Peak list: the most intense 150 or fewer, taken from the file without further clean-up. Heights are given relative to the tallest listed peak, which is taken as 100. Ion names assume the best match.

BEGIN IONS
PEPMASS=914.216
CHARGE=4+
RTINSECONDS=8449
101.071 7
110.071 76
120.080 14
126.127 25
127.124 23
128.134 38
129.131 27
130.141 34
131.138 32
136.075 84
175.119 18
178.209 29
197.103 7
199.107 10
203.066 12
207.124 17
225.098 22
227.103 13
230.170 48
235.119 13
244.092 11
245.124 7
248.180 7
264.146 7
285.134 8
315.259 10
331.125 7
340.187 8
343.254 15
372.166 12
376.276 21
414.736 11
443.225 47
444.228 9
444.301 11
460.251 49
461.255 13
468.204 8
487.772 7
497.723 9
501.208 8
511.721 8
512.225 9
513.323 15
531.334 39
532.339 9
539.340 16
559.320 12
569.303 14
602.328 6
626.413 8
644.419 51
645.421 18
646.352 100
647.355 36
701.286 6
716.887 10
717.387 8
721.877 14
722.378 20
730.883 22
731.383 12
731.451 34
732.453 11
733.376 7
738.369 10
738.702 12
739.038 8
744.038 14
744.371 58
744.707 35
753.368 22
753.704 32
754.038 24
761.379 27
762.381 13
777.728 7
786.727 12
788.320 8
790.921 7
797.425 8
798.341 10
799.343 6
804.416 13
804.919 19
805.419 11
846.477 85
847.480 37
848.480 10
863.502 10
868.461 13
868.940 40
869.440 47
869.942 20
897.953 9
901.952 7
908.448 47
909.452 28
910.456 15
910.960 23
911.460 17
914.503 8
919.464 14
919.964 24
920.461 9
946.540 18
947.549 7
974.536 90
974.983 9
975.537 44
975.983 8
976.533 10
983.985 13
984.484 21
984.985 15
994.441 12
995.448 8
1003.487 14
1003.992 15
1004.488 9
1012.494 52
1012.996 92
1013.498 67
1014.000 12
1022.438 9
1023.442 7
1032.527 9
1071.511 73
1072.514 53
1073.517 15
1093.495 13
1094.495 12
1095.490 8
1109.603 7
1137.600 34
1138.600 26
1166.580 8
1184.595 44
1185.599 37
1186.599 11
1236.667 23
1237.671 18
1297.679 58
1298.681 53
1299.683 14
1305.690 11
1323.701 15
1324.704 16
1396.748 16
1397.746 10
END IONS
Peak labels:
- 175.119: y1
- 460.251: y4
- 559.320: y5
- 646.352: y6
- 761.379: y7
- 908.448: y8
- 1071.511: y9
- 1184.595: y10
- 1297.679: y11
- 1396.748: y12
- 343.254: b1
- 444.301: b2
- 531.334: b3
- 644.419: b4
- 731.451: b5
- 846.477: b6
- 974.536: b7
- 1137.600: b8
- 1236.667: b9
- 1323.701: b10
- 730.883: b11^2
- 804.416: b12^2
- 868.940: b13^2
- 919.464: b14^2
- 983.985: b15^2
- 1012.494: b16^2
- 753.368: b18^3
- 245.124: y2-NH3
- 443.225: y4-NH3
- 1166.580: y10-H2O
- 513.323: b3-H2O
- 626.413: b4-H2O
- 1305.690: b10-H2O
- 721.877: b11-H2O^2
- 974.983: b15-H2O^2
- 315.259: a1
- 946.540: a7
- 1109.603: a8
- 197.103: int. SH-CO
- 199.107: int. PT
- 203.066: int. SD
- 207.124: int. PH-CO
- 225.098: int. SH
- 235.119: int. PH
- 244.092: int. DQ
- 285.134: int. HF
- 331.125: int. SDQ
- 372.166: int. SHF
- 501.208: int. SHFE
- 101.071: imm Q
- 110.071: imm H
- 120.080: imm F
- 136.075: imm Y
- 230.170: whole tag
- 126.127: reporter
- 127.124: reporter
- 128.134: reporter
- 129.131: reporter
- 130.141: reporter
- 131.138: reporter
- 444.228: y4-NH3 M+1
- 461.255: y4 M+1
- 532.339: b3 M+1
- 645.421: b4 M+1
- 647.355: y6 M+1
- 722.378: b11-H2O^2 M+1
- 731.383: b11^2 M+1
- 732.453: b5 M+1
- 753.704: b18^3 M+1
- 754.038: b18^3 M+2
- 762.381: y7 M+1
- 804.919: b12^2 M+1
- 805.419: b12^2 M+2
- 847.480: b6 M+1
- 848.480: b6 M+2
- 869.440: b13^2 M+1
- 869.942: b13^2 M+2
- 909.452: y8 M+1
- 910.456: y8 M+2
- 919.964: b14^2 M+1
- 920.461: b14^2 M+2
- 947.549: a7 M+1
- 975.537: b7 M+1
- 976.533: b7 M+2
- 984.484: b15^2 M+1
- 984.985: b15^2 M+2
- 1012.996: b16^2 M+1
- 1013.498: b16^2 M+2
- 1014.000: b16^2 M+3
- 1072.514: y9 M+1
- 1073.517: y9 M+2
- 1138.600: b8 M+1
- 1185.599: y10 M+1
- 1186.599: y10 M+2
- 1237.671: b9 M+1
- 1298.681: y11 M+1
- 1299.683: y11 M+2
- 1324.704: b10 M+1
- 1397.746: y12 M+1
Candidates:
1. [TMT6plex]-LTSLSDQYVSHFETEGPHVLLYFDSVPTSR, firm, 99%
Elemental formula: C163[13C]4H250N39[15N]O52 | Share of listed intensity explained: 81% | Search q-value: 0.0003 | Species: Felis catus | Measured neutral mass: 3652.835 Da

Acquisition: The origin of the sample is Felis catus. Peptides were produced with trypsin as the protease. MS used: Orbitrap Fusion Lumos.